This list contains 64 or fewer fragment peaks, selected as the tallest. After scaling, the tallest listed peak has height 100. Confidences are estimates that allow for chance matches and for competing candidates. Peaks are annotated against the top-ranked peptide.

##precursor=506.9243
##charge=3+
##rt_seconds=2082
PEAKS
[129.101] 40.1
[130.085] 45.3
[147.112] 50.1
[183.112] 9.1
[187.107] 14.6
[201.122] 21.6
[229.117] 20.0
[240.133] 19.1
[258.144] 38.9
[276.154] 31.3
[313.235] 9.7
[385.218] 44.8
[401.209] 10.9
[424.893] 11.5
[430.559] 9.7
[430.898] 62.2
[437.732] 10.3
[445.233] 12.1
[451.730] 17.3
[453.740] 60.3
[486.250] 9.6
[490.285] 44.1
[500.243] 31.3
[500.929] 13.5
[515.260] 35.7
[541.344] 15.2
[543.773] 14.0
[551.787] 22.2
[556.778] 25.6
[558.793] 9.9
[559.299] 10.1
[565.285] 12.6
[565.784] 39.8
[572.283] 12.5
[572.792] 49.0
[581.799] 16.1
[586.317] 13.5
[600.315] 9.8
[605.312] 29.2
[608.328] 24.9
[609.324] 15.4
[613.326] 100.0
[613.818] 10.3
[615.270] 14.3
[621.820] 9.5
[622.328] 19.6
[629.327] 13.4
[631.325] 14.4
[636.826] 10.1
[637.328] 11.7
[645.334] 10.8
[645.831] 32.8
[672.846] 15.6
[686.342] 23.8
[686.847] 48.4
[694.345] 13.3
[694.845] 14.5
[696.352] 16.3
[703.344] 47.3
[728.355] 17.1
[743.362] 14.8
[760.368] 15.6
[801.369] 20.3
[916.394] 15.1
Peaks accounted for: 147.112 = y1 | 276.154 = y2 | 490.285 = y4 | 605.312 = y5 | 645.831 = y10++ | 703.344 = y11++ | 229.117 = b2 | 613.326 = b5 | 728.355 = b6 | 129.101 = y1-H2O | 130.085 = y1-NH3 | 258.144 = y2-H2O | 636.826 = y10-H2O++ | 694.345 = y11-H2O++ | 201.122 = a2 | 500.929 = precursor-H2O+++ | 385.218 = int. DLR | 500.243 = int. DLRD | 637.328 = y10-H2O++ iso1 | 694.845 = y11-H2O++ iso1
Match: LDLRDDK(cm)DTIEK [likely]
Neutral mass: 1517.751 Da

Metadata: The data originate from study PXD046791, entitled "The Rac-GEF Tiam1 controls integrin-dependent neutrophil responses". Sampled organism(s): Mus musculus. Conditions of this sample: material: neutrophils; treatment: fMLP; bait GST-Rac1-G15A; extract: GST-Rac1-G15A pull-down, high-pH reversed-phase fractions. For digestion, trypsin was used. Instrument: Orbitrap Fusion Lumos; fragmentation: HCD.